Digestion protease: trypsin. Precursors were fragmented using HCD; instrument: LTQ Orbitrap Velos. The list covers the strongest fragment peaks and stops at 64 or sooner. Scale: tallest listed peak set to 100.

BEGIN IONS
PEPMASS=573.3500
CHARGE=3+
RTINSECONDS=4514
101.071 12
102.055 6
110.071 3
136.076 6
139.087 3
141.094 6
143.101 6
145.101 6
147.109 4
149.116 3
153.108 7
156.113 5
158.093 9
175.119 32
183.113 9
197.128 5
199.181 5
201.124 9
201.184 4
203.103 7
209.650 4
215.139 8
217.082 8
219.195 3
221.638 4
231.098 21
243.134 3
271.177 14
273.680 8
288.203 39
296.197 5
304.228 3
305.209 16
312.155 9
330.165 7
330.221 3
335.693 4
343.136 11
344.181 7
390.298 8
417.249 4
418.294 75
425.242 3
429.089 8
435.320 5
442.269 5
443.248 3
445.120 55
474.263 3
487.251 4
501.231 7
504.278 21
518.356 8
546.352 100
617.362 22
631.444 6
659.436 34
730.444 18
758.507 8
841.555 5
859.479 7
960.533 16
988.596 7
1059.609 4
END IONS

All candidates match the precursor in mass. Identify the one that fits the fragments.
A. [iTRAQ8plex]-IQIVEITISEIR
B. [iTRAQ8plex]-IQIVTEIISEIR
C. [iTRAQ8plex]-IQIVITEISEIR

The answer is B. Number of matched b and y ions: 11 for A, 14 for B and 11 for C.

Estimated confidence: 99%
Fragment ions: b2 = 546.35; b1 = 418.29; y2 = 288.20; b3 = 659.44; y1 = 175.12; y5 = 617.36; y4 = 504.28; int(TE) = 231.10; y6 = 730.44; whole tag = 305.21; y8 = 960.53; y2-NH3 = 271.18; immonium Q = 101.07; int(VTE-H2O) = 312.16; int(VT-H2O) = 183.11; int(VT) = 201.12; y1-NH3 = 158.09; a2 = 518.36; a1 = 390.30; int(SE) = 217.08; int(EI-CO) = 215.14; b4 = 758.51; b6 = 988.60; int(TEI) = 344.18; int(TE-CO) = 203.10; int(VTE) = 330.17; y7 = 859.48; immonium E = 102.06; a3 = 631.44; int(QIVT) = 442.27; b5-H2O = 841.56; y3 = 417.25; y4-NH3 = 487.25; y9 = 1059.61; int(IVTE) = 443.25; int(EI) = 243.13